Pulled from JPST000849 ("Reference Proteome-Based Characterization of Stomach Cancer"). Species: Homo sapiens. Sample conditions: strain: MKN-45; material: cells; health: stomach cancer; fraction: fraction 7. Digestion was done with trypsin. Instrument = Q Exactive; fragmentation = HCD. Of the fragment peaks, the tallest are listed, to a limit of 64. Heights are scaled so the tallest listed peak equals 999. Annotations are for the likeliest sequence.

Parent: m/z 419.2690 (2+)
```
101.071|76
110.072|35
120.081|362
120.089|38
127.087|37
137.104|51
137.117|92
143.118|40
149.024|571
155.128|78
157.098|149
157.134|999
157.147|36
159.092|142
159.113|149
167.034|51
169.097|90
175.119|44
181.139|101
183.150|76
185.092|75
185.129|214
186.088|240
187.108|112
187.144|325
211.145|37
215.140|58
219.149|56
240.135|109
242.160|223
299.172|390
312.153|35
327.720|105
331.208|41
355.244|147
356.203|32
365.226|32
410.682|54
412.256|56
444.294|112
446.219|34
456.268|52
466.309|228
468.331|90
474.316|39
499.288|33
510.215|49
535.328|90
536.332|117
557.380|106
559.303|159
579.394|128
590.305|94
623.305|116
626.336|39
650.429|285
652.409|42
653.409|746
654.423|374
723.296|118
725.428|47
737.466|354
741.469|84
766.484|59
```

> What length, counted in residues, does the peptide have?
Length: 8 residues.

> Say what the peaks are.
y(1) +K(+8.01) = 155.128; y(2) +S = 242.160; y(3) +I = 355.244; y(4) +L = 468.331; y(6) +GQ = 653.409; b(2) +AL = 185.129; y(1)-H2O = 137.117; a(2) = 157.134; internal-LGQ = 299.172; internal-LGQL = 412.256; imm. Q = 101.071

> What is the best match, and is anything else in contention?
ALGQLISK(+8.01)
Certainty: 99%
Competing matches: n/a

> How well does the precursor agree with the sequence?
By calculation the m/z is 419.2678, which means an error of +2.8 ppm.

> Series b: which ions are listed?
b2.

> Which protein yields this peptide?
GPI-anchor transamidase component PIGT (PIGT, Q969N2), residues 72 to 79.